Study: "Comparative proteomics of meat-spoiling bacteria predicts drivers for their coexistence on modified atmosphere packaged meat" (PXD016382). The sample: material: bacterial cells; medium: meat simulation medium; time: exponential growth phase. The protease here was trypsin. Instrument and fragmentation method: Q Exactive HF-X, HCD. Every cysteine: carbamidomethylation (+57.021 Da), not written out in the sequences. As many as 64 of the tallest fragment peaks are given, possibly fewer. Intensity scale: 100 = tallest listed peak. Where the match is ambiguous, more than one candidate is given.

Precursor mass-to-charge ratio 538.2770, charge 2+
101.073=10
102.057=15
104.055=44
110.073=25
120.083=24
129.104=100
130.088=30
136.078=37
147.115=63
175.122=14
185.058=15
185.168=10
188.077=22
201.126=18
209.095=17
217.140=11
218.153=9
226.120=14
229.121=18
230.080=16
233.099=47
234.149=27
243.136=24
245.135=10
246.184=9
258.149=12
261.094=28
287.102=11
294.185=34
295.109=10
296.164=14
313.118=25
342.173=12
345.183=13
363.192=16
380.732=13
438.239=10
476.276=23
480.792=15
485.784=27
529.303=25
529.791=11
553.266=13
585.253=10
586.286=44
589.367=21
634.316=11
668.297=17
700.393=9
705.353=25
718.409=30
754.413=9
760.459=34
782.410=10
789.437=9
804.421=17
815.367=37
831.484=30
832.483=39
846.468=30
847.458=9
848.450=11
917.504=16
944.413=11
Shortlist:
* DNGAEIIESK, 99%
PTMs: none; Explained intensity: 30%; Backbone bonds with an ion: 8 of 9; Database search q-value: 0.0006; Source protein: Small ribosomal subunit protein bS6 (rpsF, A0AAW9K7K6); Observed mass: 1074.539 Da; Order not shown by the fragments: D1-N2
Peak assignments:
- 147.115: y1
- 234.149: y2
- 363.192: y3
- 476.276: y4
- 589.367: y5
- 718.409: y6
- 789.437: y7
- 846.468: y8
- 230.080: b2
- 287.102: b3
- 129.104: y1-H2O
- 130.088: y1-NH3
- 345.183: y3-H2O
- 700.393: y6-H2O
- 102.057: immonium E
Further peaks fit a co-eluting peptide: M[Oxidation]TAQHILVADEATAK, charge 3, m/z 538.95; its peaks: y2 218.153, b5 585.253, y6 634.316, y7 705.353, y8 804.421, y9 917.504